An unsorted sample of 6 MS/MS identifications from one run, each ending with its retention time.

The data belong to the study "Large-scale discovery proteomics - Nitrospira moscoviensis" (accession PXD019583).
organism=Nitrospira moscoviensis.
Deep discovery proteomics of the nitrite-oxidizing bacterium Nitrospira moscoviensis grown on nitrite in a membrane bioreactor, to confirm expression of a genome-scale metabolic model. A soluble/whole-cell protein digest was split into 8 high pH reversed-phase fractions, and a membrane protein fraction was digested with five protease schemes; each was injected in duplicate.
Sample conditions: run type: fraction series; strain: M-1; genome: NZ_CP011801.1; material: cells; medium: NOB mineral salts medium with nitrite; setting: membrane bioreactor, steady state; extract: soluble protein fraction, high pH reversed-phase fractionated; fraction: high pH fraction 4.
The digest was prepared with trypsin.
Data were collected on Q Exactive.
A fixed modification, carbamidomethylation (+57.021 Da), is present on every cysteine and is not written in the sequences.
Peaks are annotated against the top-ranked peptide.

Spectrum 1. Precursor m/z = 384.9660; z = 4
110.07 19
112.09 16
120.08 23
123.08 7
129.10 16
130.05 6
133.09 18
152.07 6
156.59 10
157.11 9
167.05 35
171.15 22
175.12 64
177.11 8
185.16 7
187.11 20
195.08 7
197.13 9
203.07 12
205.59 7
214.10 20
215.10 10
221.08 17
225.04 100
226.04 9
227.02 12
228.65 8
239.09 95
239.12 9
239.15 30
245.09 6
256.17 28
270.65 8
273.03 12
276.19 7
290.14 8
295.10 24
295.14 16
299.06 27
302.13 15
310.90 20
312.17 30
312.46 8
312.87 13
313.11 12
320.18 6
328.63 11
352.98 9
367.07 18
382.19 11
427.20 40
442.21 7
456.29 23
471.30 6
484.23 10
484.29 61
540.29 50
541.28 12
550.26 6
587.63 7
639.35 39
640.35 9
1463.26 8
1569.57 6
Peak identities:
110.07	immonium H
112.09	immonium R-NH3
120.08	b2-NH3++
157.11	y1-H2O
175.12	y1
205.59	y3-NH3++
214.10	y3++
239.15	b2-NH3
256.17	b2
270.65	y4++
290.14	y2
302.13	int SDV
320.18	y5++
427.20	y3
456.29	a4
484.29	b4
540.29	y4
639.35	y5
Peptide matches:
* VRVELSDVVIHDR | confident, 99%
Retention time: 44.3 min

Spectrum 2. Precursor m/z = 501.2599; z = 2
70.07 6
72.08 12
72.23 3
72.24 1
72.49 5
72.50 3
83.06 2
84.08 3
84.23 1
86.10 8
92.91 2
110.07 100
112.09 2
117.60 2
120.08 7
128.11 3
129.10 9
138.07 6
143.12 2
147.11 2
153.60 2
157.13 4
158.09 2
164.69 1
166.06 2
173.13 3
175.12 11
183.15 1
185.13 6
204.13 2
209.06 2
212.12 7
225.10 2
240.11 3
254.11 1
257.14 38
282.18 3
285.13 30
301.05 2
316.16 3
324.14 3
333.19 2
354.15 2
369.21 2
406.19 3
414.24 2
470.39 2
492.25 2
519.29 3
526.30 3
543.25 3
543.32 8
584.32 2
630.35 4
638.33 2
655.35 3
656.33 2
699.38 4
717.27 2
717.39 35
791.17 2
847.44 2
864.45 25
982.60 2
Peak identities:
70.07	immonium P
86.10	immonium L/I
110.07	immonium H
112.09	immonium R-NH3
120.08	immonium F
157.13	int IA-CO
158.09	y1-NH3
175.12	y1
185.13	int IA
257.14	a2
282.18	int PIA
285.13	b2
316.16	y3-NH3
333.19	y3
354.15	b3-H2O
369.21	int SPIA
492.25	precursor-H2O++
526.30	y5-NH3
543.32	y5
630.35	y6
699.38	y7-H2O
717.39	y7
864.45	y8
Peptide matches:
* HFSSPIASR | confident, 99%
Retention time: 19.9 min

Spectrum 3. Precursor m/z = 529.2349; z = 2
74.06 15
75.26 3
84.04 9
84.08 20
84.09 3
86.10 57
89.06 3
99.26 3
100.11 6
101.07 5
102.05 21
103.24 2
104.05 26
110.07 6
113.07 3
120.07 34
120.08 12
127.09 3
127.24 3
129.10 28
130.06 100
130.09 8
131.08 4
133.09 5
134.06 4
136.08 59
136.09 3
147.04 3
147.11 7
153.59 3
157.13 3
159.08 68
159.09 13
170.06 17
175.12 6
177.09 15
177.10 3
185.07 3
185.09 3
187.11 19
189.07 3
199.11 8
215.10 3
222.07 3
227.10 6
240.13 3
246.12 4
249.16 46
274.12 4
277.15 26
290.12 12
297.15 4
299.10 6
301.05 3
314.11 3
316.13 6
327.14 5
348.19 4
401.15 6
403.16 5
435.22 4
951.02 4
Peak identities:
74.06	immonium T
84.04	immonium E-H2O
86.10	immonium L/I
102.05	y1-H2O
104.05	immonium M
120.07	y1
136.08	immonium Y
159.08	y2-H2O
159.09	immonium W
177.09	y2
189.07	int MG
246.12	int SW-CO
249.16	a2
274.12	int SW
277.15	b2
290.12	y3-H2O
316.13	int WE
348.19	b3
403.16	int SWE
435.22	b4
Peptide matches:
* YLASWEMGT | confident, 99%
Retention time: 70.5 min

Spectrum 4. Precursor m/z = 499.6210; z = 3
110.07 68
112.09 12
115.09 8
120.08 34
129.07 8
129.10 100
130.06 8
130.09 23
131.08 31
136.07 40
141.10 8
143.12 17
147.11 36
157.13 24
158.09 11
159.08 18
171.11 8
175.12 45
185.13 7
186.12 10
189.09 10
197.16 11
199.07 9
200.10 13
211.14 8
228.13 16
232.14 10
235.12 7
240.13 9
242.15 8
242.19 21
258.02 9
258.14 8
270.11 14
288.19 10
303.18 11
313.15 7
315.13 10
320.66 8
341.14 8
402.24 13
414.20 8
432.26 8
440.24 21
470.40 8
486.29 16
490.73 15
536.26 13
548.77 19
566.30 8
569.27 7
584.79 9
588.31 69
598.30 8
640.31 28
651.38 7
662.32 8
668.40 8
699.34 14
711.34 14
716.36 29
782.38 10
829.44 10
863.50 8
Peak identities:
112.09	immonium R-NH3
158.09	y1-NH3
175.12	y1
242.19	b2
315.13	int QGE
402.24	y3
414.20	int GEQV
588.31	y5
651.38	b6-NH3
668.40	b6
699.34	y6-NH3
716.36	y6
829.44	y7
Peptide matches:
* LKVQAQIQGEQVR | confident, 99%
Retention time: 30.8 min

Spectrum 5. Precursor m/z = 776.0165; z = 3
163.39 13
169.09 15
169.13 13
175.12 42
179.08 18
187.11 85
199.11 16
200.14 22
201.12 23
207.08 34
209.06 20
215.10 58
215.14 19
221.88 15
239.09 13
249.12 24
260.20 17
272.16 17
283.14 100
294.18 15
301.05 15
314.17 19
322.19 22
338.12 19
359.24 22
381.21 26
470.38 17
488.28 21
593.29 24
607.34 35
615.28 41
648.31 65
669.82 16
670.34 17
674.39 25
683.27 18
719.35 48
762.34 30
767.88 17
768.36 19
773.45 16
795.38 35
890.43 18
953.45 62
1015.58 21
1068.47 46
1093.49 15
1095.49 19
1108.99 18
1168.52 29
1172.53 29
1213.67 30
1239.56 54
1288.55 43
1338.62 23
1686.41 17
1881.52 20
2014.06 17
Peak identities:
175.12	y1
283.14	a2
314.17	int ELA
359.24	y3
488.28	y4
648.31	y5
683.27	b5
795.38	y6
953.45	y8
1068.47	y9
1095.49	b9
1288.55	y11
Peptide matches:
* YFENEKNIGYDGTFCELAR | confident, 99%
Retention time: 69.4 min

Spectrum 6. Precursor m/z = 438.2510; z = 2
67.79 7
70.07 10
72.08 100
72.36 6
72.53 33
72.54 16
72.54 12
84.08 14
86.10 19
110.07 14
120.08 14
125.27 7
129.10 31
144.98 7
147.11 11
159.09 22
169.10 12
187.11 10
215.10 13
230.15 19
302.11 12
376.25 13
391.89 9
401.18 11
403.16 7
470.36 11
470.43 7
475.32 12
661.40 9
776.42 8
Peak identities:
72.08	immonium V
84.08	immonium K-NH3
129.10	y1-H2O
147.11	y1
159.09	immonium W
187.11	a2
215.10	b2
230.15	int TK
302.11	int DW
376.25	y3
401.18	b3
475.32	y4
661.40	y5
776.42	y6
Peptide matches:
* VDWVTKK | confident, 99%
Retention time: 14.5 min